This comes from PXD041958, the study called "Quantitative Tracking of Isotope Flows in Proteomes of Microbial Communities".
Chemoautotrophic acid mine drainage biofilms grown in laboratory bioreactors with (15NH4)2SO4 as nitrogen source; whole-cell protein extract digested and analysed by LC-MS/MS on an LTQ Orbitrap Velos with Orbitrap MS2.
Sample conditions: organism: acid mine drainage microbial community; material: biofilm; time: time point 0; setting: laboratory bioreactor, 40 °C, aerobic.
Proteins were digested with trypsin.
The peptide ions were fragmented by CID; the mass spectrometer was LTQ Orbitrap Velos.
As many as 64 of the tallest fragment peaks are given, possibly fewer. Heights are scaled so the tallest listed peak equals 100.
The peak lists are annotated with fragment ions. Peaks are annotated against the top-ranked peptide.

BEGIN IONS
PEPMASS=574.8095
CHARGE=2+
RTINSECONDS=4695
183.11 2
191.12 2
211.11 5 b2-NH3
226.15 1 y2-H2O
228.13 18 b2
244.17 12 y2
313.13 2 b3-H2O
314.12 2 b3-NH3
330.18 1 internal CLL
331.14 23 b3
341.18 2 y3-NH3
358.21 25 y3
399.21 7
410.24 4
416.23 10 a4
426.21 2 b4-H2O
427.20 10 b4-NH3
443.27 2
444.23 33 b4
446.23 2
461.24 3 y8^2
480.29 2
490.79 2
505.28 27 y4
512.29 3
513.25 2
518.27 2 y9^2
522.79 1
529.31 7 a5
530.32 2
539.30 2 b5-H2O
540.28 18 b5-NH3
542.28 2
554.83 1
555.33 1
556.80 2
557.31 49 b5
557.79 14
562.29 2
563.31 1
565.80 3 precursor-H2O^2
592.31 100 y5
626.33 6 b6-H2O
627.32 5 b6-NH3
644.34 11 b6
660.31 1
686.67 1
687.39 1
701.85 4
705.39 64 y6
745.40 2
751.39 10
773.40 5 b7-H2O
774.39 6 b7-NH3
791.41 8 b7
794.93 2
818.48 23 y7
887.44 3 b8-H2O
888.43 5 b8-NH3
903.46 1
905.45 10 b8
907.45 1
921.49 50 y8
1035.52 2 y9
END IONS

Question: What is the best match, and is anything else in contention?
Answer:
- LNCLLSFNPK, 99%

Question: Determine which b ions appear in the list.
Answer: b2, b3, b4, b5, b6, b7 and b8.

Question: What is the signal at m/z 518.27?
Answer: m/z 518.27 is identified as y9^2, representing the last 9 residues (NCLLSFNPK), charge 2+.